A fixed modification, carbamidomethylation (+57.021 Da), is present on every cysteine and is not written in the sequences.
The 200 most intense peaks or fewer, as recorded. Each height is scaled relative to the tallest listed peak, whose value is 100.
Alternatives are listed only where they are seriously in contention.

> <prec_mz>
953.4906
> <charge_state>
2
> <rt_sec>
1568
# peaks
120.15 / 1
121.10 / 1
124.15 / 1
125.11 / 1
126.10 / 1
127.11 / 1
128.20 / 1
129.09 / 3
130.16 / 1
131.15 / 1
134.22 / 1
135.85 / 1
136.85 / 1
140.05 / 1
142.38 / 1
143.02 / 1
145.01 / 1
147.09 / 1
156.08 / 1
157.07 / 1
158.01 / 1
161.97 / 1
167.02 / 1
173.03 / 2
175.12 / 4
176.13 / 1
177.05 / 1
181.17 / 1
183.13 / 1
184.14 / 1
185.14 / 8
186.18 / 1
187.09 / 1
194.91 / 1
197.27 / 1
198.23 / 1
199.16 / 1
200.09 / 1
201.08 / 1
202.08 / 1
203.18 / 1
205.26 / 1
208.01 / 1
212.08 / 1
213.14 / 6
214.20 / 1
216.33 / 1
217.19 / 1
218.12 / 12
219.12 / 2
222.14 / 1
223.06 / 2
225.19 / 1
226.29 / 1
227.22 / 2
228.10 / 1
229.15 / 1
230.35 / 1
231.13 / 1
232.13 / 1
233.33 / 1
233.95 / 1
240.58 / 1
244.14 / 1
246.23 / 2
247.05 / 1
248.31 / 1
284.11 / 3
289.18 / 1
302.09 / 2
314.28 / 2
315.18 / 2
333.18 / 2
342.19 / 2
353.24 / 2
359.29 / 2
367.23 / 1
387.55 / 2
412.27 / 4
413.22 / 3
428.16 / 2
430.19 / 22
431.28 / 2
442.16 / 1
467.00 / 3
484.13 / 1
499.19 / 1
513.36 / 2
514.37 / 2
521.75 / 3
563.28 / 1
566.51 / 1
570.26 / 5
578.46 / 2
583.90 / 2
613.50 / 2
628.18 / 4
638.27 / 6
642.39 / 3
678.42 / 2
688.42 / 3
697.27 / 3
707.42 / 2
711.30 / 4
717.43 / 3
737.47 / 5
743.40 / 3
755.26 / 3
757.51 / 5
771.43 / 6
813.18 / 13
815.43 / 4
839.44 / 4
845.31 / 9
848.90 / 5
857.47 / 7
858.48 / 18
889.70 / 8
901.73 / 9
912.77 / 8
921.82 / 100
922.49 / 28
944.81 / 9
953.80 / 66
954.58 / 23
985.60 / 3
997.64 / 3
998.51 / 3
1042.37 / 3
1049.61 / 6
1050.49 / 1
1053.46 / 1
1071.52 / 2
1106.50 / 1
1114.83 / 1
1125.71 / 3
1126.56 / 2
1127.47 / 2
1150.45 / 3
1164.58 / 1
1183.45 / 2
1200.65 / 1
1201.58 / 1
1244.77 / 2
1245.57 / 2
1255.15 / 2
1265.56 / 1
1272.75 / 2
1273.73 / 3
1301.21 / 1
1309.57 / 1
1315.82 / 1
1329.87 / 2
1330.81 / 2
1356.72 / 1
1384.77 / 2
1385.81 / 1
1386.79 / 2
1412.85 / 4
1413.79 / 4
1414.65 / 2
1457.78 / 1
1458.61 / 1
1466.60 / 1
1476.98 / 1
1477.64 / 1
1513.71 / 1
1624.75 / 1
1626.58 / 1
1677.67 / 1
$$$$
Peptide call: IVTATREPEKFGM(ox)PDAK, probability 99%
Formula: C83H136N22O27S; Monoisotopic mass: 1904.9666 Da; Backbone bonds with an ion: 8 of 16; Order not shown by the fragments: I1-V2, T3-R6, P8-E9, G12-M13, P14-D15, A16-K17
Peak assignments: 129.09 y1-H2O, 185.14 a2, 213.14 b2, 218.12 y2, 412.27 y4-H2O, 430.19 y4, 431.28 y4 M+1, 642.39 b6, 743.40 a7, 771.43 b7, 845.31 b15 2+, 944.81 precursor-H2O 2+, 997.64 b9, 1125.71 b10, 1126.56 b10 M+1, 1272.75 b11

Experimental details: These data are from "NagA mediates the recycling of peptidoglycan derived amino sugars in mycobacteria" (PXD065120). The sample was prepared from Mycolicibacterium smegmatis. Sample details: material: whole cells; medium: Middlebrook 7H9; time: mid-exponential phase (OD600 0.8); genotype: nagA deletion mutant. The enzyme used for digestion was trypsin. MS instrument: Orbitrap Fusion. MS2 resolution: low (0.5 m/z tolerance).